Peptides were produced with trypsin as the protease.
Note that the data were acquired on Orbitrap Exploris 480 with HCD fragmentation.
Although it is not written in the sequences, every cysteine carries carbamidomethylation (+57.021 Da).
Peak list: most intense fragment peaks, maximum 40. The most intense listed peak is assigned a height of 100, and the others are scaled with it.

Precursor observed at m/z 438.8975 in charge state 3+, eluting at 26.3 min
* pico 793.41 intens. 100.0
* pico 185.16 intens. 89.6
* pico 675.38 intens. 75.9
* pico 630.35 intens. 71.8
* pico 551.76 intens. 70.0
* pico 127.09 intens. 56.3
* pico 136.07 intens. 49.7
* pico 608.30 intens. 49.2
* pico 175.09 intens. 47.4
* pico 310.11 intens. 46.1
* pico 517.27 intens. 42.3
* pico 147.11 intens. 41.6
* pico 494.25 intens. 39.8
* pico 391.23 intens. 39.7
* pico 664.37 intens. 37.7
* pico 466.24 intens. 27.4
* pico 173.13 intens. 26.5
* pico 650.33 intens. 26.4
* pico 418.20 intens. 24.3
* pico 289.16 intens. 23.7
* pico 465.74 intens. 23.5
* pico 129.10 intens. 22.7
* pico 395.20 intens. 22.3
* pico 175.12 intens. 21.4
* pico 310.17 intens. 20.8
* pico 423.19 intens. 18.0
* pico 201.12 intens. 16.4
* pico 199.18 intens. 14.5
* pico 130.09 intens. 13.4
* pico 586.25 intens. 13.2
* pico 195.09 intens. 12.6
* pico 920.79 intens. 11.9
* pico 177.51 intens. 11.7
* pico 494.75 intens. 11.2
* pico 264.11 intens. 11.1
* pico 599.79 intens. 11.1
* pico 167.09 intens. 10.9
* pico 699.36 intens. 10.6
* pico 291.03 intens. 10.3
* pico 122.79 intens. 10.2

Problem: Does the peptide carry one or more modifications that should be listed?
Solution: None to report.

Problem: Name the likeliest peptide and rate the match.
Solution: VLDGHYLVENR
Posterior probability: 99%

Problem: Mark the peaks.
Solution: 175.12 = y1 | 289.16 = y2 | 418.20 = y3 | 517.27 = y4 | 630.35 = y5 | 793.41 = y6 | 465.74 = y7 2+ | 494.25 = y8 2+ | 551.76 = y9 2+ | 608.30 = y10 2+ | 599.79 = y10-NH3 2+ | 310.17 = b3-H2O | 185.16 = a2 | 167.09 = int. GH-CO | 195.09 = int. GH | 310.11 = int. DGH | 423.19 = int. LDGH | 136.07 = immonium Y | 466.24 = y7 2+ iso1

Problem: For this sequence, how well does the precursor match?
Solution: Theoretical m/z 438.8982; mass error -1.6 ppm.

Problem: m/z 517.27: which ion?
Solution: Peak at m/z 517.27, assigned y4: the last 4 residues (VENR), charge 1+.

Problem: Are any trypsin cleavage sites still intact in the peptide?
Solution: Missed cleavages: none.